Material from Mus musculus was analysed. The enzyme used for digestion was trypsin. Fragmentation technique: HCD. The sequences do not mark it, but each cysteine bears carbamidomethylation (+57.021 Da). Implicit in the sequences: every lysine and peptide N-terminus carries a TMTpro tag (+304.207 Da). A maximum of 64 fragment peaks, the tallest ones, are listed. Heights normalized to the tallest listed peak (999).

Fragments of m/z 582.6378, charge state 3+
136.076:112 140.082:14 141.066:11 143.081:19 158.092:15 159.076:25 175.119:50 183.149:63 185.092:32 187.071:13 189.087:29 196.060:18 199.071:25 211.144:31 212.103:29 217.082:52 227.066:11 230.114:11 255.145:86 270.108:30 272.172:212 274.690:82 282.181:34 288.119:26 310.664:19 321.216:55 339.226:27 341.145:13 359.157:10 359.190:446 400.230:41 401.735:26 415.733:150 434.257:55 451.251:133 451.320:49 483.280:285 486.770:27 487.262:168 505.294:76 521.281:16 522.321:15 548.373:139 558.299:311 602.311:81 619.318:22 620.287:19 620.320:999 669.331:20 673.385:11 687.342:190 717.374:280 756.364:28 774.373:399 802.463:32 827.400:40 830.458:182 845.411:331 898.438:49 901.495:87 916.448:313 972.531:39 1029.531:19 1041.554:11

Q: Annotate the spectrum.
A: y1 +R at 175.119, y2 +P at 272.172, y3 +Q at 400.230, y4 +S at 487.262, y5 +A at 558.299, y6 +E at 687.342, y7 +S at 774.373, y8 +A at 845.411, y9 +A at 916.448, y10 +L at 1029.531, b1 +E at 434.257, b2 +A at 505.294, b3 +D at 620.320, b4 +P at 717.374, b5 +L at 830.458, b6 +A at 901.495, b7 +A at 972.531, y1-NH3 at 158.092, y2-NH3 at 255.145, y6-H2O at 669.331, y7-H2O at 756.364, y8-H2O at 827.400, y9-H2O at 898.438, b3-H2O at 602.311, b8-H2O at 1041.554, a5 at 802.463, int(AS-H2O) at 141.066, int(AA) at 143.081, int(AS) at 159.076, int(PL-CO) at 183.149, int(AD) at 187.071, int(SE-CO) at 189.087, int(SE-H2O) at 199.071, int(PL) at 211.144, int(AAS-H2O) at 212.103, int(SE) at 217.082, int(AAS) at 230.114, int(ASE-H2O) at 270.108, int(PLA) at 282.181, int(ASE) at 288.119, int(AASE) at 359.157

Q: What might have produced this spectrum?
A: EADPLAASEASQPR - almost certain

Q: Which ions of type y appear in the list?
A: y1, y2, y3, y4, y5, y6, y7, y8, y9 and y10.

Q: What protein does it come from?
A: Phosphatidylinositol 4-kinase alpha (Pi4ka, E9Q3L2), residues 1276 to 1289.

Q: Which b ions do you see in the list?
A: b1, b2, b3, b4, b5, b6 and b7.

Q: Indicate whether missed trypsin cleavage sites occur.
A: None were missed.